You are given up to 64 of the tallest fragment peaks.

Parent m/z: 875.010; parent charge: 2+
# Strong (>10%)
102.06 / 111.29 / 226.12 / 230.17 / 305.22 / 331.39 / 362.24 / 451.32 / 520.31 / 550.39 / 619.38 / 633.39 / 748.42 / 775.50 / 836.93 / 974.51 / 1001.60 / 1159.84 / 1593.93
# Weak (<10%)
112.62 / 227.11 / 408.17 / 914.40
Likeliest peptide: [TMTpro]-GSALDPEPQVK[TMTpro]
Estimated probability: 99%
Matched intensity: 74%
Cleavages seen: 7 of 10
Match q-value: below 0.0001
Species: Mus musculus
Stretches of unproven order: S2-A3, P6-E7, P8-Q9
Labelled peaks: 102.06 imm. E; 226.12 int PQ; 305.22 whole tag; 362.24 b1+; 451.32 y1+; 520.31 b3+; 550.39 y2+; 633.39 b4+; 748.42 b5+; 775.50 y4+; 974.51 b7+; 1001.60 y6+

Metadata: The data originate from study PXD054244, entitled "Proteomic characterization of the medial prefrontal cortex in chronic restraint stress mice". Biological source: Mus musculus. Sample details: material: medial prefrontal cortex. For digestion, trypsin was used. Mass spectrometer: Orbitrap Fusion Lumos.